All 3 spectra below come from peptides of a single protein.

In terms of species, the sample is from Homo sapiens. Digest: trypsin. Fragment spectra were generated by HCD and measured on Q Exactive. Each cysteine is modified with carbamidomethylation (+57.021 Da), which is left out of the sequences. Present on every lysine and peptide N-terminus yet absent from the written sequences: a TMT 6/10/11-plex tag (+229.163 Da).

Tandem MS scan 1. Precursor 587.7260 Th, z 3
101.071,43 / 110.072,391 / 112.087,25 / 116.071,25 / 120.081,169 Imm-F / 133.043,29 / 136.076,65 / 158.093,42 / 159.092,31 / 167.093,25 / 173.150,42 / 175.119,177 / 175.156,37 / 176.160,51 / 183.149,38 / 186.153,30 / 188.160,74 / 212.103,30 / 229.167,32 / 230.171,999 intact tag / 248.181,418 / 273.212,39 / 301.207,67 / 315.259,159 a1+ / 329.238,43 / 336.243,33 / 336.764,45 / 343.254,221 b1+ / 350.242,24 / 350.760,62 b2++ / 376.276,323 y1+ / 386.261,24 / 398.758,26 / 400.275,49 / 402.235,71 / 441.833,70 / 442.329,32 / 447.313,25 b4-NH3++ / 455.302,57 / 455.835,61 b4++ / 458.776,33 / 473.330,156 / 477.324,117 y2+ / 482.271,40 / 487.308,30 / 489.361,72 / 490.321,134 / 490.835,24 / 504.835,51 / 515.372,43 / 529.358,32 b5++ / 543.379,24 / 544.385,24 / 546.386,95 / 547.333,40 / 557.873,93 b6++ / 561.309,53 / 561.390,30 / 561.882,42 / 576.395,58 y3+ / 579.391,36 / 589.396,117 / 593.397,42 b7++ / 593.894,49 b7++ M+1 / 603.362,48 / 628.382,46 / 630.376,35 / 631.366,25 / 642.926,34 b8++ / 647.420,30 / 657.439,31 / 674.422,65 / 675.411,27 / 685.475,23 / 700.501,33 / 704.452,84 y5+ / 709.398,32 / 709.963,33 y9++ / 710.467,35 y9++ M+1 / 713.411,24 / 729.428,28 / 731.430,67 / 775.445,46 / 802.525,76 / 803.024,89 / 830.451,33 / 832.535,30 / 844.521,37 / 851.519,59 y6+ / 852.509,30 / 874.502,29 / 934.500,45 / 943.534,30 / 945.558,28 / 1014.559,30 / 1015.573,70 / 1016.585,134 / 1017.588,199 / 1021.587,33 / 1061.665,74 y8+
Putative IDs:
- IKPLFGAVTK (99%)

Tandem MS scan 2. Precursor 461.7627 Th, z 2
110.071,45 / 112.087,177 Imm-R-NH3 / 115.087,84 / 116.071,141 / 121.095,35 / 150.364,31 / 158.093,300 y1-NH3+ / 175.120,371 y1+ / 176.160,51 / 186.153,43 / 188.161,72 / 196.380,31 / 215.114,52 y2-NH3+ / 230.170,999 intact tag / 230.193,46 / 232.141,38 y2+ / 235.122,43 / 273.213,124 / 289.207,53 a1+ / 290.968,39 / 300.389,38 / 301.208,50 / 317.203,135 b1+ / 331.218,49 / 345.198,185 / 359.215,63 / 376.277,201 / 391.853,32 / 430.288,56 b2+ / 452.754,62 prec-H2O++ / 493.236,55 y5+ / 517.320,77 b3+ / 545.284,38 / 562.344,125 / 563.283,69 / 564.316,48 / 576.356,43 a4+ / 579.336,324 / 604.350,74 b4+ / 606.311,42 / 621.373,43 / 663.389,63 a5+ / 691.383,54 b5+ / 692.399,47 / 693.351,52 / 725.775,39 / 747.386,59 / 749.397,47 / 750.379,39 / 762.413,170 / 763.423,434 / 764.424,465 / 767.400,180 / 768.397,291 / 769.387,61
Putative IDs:
- SLSSSGR (98%)

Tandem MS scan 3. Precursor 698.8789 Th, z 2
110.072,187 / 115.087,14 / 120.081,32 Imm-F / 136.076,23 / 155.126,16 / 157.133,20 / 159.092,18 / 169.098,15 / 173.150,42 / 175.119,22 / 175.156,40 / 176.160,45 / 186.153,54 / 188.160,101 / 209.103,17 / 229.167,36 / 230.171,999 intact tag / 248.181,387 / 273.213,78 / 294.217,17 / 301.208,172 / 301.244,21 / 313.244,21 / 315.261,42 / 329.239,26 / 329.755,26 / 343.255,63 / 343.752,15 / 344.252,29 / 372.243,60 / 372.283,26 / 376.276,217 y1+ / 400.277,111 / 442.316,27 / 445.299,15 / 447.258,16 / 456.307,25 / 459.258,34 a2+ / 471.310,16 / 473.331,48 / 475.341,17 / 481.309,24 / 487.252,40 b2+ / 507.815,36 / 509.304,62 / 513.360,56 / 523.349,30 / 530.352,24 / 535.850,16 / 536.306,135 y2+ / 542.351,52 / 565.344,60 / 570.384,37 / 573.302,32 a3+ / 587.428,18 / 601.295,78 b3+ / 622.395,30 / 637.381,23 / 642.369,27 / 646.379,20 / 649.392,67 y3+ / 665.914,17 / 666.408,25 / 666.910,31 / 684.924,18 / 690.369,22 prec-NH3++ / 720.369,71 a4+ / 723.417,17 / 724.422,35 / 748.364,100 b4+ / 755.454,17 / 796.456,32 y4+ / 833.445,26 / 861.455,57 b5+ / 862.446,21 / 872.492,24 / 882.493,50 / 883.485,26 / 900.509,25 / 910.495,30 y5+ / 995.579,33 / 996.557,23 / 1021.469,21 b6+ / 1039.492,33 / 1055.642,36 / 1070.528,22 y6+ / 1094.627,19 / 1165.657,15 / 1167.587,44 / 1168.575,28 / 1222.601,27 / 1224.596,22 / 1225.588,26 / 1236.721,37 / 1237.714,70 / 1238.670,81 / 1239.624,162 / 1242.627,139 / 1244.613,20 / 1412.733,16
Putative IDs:
- PCNFICK (99%)

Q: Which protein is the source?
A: Fibrillin-1 (FBN1, P35555).